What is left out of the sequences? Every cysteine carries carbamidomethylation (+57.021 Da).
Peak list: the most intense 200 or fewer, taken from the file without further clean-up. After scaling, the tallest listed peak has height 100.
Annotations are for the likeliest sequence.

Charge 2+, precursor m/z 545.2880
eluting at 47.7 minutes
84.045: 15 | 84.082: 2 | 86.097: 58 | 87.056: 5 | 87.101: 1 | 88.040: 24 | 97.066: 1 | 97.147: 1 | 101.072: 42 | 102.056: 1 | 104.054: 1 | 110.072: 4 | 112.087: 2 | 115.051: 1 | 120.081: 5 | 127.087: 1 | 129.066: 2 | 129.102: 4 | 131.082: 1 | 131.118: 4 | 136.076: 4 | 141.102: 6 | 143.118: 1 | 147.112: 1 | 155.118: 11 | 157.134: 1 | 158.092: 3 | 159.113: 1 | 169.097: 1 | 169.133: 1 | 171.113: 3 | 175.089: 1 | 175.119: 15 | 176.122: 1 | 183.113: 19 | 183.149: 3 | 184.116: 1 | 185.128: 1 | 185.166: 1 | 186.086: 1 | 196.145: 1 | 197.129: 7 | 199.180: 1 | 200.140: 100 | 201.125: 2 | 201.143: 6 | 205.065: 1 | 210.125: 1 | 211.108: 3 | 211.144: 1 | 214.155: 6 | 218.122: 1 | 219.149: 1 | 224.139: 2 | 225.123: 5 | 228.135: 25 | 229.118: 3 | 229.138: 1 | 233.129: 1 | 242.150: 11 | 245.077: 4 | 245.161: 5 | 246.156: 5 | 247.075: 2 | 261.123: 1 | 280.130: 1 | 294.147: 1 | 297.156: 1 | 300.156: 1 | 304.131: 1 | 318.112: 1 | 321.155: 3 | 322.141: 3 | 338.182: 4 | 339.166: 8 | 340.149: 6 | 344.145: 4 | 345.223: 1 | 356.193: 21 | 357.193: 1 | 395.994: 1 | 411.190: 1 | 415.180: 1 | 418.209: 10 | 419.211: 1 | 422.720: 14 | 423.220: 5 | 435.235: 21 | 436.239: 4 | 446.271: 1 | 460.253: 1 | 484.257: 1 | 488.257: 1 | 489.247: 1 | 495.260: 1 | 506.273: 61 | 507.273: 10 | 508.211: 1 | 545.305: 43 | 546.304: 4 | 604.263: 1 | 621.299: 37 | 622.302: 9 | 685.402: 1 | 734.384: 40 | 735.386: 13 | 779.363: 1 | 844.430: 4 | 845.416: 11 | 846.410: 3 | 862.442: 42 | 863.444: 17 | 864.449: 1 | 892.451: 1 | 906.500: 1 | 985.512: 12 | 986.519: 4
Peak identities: Imm-Q-NH3 84.045, Imm-L/I 86.097, a1 87.056, Imm-L/I M+1 87.101, Imm-D 88.040, Imm-Q 101.072, Imm-R-NH3 112.087, Imm-Y 136.076, internal AP-CO 141.102, y1-NH3 158.092, internal AP 169.097, y1 175.119, y1 M+1 176.122, a2 200.140, internal LD-CO 201.125, a2 M+1 201.143, b2-H2O 210.125, b2-NH3 211.108, internal LQ-CO 214.155, b2 228.135, internal LD 229.118, b2 M+1 229.138, internal PY-CO 233.129, internal LQ 242.150, internal PY 261.123, internal LDA 300.156, y2-NH3 321.155, y2 338.182, b3-NH3 339.166, b3 356.193, b3 M+1 357.193, y3-NH3 418.209, y3-NH3 M+1 419.211, y7-H2O(2+) 422.720, y7-H2O(2+) M+1 423.220, y3 435.235, y3 M+1 436.239, y4-NH3 489.247, y4 506.273, y4 M+1 507.273, y5 621.299, y5 M+1 622.302, y6 734.384, y6 M+1 735.386, y7-H2O 844.430, y7-NH3 845.416, y7 862.442, y7 M+1 863.444, y7 M+2 864.449
Plausible peptides:
1) NLQLDAPYR [firm]
PTMs: none; Calculated mass: 1088.5615 Da; Error: -0.0 ppm; Cleavages seen: 7 of 8; Protein match: NADH-quinone oxidoreductase subunit I (nuoI, A1B486)

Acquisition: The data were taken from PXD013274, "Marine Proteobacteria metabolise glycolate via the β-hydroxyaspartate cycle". Species: Paracoccus denitrificans PD1222. Sample details: strain: PD1222; material: cells; time: mid-exponential phase; extract: SDS lysate, tryptic peptides (SP3). Enzymatic digestion was performed using trypsin. MS used: Q Exactive.